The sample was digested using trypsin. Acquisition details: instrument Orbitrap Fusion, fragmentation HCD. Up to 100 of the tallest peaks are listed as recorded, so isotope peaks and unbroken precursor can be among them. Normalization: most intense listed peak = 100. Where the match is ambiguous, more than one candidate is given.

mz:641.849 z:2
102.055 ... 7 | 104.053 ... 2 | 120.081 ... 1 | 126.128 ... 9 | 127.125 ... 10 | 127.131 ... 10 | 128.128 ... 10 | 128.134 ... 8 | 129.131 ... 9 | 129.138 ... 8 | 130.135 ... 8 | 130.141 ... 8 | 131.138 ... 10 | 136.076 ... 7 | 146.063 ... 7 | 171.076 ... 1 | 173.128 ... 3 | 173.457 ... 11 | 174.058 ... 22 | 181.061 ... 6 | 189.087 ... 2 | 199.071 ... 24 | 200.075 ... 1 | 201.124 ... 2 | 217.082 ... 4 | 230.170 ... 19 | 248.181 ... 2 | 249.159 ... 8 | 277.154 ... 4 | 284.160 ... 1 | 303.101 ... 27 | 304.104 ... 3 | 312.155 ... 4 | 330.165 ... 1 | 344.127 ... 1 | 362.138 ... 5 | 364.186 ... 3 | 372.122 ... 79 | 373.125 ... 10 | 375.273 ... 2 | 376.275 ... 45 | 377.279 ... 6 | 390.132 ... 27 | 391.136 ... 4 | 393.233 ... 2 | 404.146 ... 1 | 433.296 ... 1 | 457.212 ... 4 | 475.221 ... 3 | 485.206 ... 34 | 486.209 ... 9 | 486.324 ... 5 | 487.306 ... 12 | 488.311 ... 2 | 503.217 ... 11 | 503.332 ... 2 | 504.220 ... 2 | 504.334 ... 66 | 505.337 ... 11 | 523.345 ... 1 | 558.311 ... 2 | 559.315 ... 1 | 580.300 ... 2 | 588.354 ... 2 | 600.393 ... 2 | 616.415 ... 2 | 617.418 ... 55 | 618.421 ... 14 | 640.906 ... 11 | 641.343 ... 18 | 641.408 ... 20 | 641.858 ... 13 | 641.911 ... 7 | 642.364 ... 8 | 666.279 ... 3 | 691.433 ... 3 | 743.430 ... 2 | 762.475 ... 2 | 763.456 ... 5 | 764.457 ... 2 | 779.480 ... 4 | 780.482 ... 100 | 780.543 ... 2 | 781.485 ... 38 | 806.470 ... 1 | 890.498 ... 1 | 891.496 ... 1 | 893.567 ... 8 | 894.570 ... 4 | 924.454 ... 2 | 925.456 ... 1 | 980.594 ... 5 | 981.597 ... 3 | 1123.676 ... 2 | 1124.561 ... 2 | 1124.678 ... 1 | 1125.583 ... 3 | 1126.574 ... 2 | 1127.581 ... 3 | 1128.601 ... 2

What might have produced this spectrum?
(ac)-MESIYLQK(tmt), high

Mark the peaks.
y1: 376.275
y2: 504.334
y3: 617.418
y4: 780.482
y5: 893.567
y6: 980.594
b1: 174.058
b2: 303.101
b3: 390.132
b4: 503.217
b5: 666.279
y2-H2O: 486.324
y2-NH3: 487.306
y3-NH3: 600.393
y4-H2O: 762.475
y4-NH3: 763.456
b3-H2O: 372.122
b4-H2O: 485.206
a1: 146.063
a3: 362.138
a4: 475.221
int. SI-CO: 173.128
int. ES-CO: 189.087
int. ES-H2O: 199.071
int. SI: 201.124
int. ES: 217.082
int. IY-CO: 249.159
int. IY: 277.154
int. ESI-H2O: 312.155
int. ESI: 330.165
int. SIY: 364.186
immonium E: 102.055
immonium M: 104.053
immonium Y: 136.076
whole tag: 230.170
reporter: 126.128
reporter: 127.125
reporter: 127.131
reporter: 128.128
reporter: 128.134
reporter: 129.131
reporter: 129.138
reporter: 130.135
reporter: 130.141
reporter: 131.138
int. ES-H2O isotope: 200.075
b2 isotope: 304.104
b3-H2O isotope: 373.125
y1 isotope: 377.279
b3 isotope: 391.136
b4-H2O isotope: 486.209
y2-NH3 isotope: 488.311
b4 isotope: 504.220
y2 isotope: 505.337
y3 isotope: 618.421
y4-NH3 isotope: 764.457
y4 isotope: 781.485
y5 isotope: 894.570
y6 isotope: 981.597

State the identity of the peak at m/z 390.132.
m/z 390.132 represents b3, namely the first 3 residues (MES), charge 1+.